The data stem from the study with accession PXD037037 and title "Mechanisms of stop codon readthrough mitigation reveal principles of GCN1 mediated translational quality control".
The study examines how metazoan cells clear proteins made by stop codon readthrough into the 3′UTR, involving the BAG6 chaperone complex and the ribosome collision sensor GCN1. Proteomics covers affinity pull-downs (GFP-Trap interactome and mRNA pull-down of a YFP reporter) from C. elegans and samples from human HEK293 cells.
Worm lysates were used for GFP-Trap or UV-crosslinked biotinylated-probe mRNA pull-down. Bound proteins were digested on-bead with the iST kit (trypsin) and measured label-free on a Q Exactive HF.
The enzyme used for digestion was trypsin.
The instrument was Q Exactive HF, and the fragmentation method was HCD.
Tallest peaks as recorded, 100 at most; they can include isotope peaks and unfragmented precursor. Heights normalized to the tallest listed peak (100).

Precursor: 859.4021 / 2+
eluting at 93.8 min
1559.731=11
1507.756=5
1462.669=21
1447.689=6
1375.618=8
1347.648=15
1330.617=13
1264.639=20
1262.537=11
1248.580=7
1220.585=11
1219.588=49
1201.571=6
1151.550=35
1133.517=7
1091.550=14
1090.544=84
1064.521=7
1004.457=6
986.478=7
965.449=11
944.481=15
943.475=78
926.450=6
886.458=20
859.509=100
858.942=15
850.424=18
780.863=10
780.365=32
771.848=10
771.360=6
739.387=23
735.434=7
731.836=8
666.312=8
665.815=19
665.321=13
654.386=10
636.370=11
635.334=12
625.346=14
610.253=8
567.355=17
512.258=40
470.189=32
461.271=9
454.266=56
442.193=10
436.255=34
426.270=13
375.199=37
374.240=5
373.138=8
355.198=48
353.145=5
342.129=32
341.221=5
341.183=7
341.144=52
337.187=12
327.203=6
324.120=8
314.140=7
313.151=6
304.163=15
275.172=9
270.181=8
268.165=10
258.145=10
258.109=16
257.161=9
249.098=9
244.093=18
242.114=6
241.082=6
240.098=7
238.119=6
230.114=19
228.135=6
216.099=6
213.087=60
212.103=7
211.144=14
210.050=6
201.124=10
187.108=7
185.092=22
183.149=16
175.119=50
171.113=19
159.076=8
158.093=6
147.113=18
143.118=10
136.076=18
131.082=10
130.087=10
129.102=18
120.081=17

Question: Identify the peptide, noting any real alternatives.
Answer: GTPDQEFGFNLHAER (prob. 99%)

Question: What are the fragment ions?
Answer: Imm-F (120.081), a2 (131.082), y1-NH3 (158.093), b2 (159.076), y1 (175.119), int PD-CO (185.092), int PD (213.087), int DQ-CO (216.099), a3 (228.135), int QE-CO (230.114), b3-H2O (238.119), int QE-H2O (240.098), int DQ (244.093), int QE (258.109), y2 (304.163), int PDQ (341.144), b4-H2O (353.145), int DQE (373.138), y3 (375.199), int TPDQ (442.193), int PDQE (470.189), y4 (512.258), b6-H2O (610.253), y5 (625.346), y11-H2O(2+) (665.321), y11-NH3(2+) (665.815), y11-NH3(2+)+i (666.312), y12(2+) (731.836), y6 (739.387), y13-H2O(2+) (771.360), y13-NH3(2+) (771.848), y13(2+) (780.365), y13(2+)+i (780.863), y7 (886.458), y8-NH3 (926.450), y8 (943.475), y8+i (944.481), y9 (1090.544), y9+i (1091.550), y10-H2O (1201.571), y10 (1219.588), y10+i (1220.585), y11-NH3 (1330.617), y11 (1347.648), y12 (1462.669), y13 (1559.731)

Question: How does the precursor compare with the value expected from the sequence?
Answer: m/z (calc) = 859.4001; error = +2.4 ppm.